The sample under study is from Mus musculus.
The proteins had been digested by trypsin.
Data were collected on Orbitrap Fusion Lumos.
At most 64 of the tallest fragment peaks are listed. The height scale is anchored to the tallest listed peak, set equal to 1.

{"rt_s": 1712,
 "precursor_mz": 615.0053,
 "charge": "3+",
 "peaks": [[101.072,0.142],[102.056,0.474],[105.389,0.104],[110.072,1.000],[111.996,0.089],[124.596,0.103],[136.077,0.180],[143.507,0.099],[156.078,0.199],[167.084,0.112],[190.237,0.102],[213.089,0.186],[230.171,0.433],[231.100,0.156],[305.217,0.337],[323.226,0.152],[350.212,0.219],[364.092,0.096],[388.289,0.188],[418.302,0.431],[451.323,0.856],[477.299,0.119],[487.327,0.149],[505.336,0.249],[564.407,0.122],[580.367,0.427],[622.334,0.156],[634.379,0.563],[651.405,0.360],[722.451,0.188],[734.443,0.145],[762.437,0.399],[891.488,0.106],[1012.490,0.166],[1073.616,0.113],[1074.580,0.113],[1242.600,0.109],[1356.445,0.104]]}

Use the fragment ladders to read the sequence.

The precursor ion at m/z 615.0053 carries charge 3+, so its neutral mass is 1841.994 Da.

y series read C-terminus first; origin at water plus a proton (19.018):
y1 451.323: +432.305 = K(+304.21)
y2 580.367: +129.044 = E
y3 651.405: +71.038 = A
y4 722.451: +71.046 = A
From the end of the y ladder to the whole peptide (MH+): 1120.55 = an unassigned stretch

b series from the N-terminal end, starting value H+ (1.007):
b1 418.302: +417.295 = L/I with the terminal +304.21
b2 505.336: +87.034 = S
b3 634.379: +129.043 = E
b4 762.437: +128.058 = Q
b5 891.488: +129.051 = E

The complement of y 722.451 lies 230.07 from b 891.488: possibly D + D

That gives [TMTpro]-LSEQE<230.07>AAEK[TMTpro]; these steps do not settle the rest. Mass does not tell L from I, so L stands for either.

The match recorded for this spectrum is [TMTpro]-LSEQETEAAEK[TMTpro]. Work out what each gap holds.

230.07: TE, 230.090 by calculation
The peptide's calculated mass is 1841.987 Da.

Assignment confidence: 99%
Ions assigned: Q immonium (101.072), E immonium (102.056), internal-ET-H2O (213.089), internal-ET (231.100), tag ion (305.217), b1 (418.302), y1 (451.323), b2-H2O (487.327), b2 (505.336), y2 (580.367), b3 (634.379), y3 (651.405), y4 (722.451), a4 (734.443), b4 (762.437), b5 (891.488)